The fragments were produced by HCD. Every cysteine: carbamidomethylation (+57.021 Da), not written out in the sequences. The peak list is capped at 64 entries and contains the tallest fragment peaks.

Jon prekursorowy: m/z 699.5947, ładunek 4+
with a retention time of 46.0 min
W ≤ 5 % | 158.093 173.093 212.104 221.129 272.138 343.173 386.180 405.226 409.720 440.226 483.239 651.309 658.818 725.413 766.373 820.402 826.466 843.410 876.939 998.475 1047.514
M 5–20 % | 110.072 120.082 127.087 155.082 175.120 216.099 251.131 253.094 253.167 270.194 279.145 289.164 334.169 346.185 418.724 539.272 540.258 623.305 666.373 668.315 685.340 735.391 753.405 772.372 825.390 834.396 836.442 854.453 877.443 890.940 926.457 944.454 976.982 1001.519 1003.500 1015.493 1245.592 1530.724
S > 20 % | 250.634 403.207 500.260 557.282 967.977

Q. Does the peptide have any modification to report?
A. Modifications to report: none.

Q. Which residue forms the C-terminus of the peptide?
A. Arginine (R)

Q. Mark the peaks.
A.
- y_1 +R, 175.120
- y_3 +GG, 289.164
- y_4 +G, 346.185
- y_5 +G, 403.207
- y_6 +P, 500.260
- y_6 2+, 250.634
- y_7 +G, 557.282
- y_7 2+, 279.145
- y_8 +Q, 685.340
- y_8 2+, 343.173
- y_9 +S, 772.372
- y_10 +A, 843.410
- y_11 +T, 944.454
- y_12 +A, 1015.493
- b_2 +LR, 270.194
- b_8, 666.373
- b_9 +S, 753.405
- b_10 +T, 854.453
- b_11 +F, 1001.519
- b_13 +ED, 1245.592
- b_13 2+, 623.305
- b_14 2+ +A, 658.818
- b_16 +VD, 1530.724
- b_17 2+ +H, 834.396
- b_18 2+ +L, 890.940
- b_19 2+ +A, 926.457
- b_20 2+ +T, 976.982
- y_1-NH3, 158.093
- y_3-NH3, 272.138
- y_5-NH3, 386.180
- y_7-NH3, 540.258
- y_8-NH3, 668.315
- y_12-NH3, 998.475
- b_2-NH3, 253.167
- b_2-NH3 2+, 127.087
- b_9-H2O, 735.391
- b_10-H2O, 836.442
- b_10-H2O 2+, 418.724
- b_20-H2O 2+, 967.977
- b_21-H2O 2+, 1003.500
- a_9, 725.413
- internal-GP, 155.082
- internal-AT, 173.093
- internal-GPG, 212.104
- internal-SQ, 216.099
- internal-DH, 253.094
- imm(H), 110.072
- imm(F), 120.082

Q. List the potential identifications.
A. LRPAGGGGSTFEDAVDHLATASQGPGGGGR (confidence 0.99)

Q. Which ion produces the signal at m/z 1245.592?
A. The signal at m/z 1245.592 is annotated b_13: the first 13 residues (LRPAGGGGSTFED), charge 1+.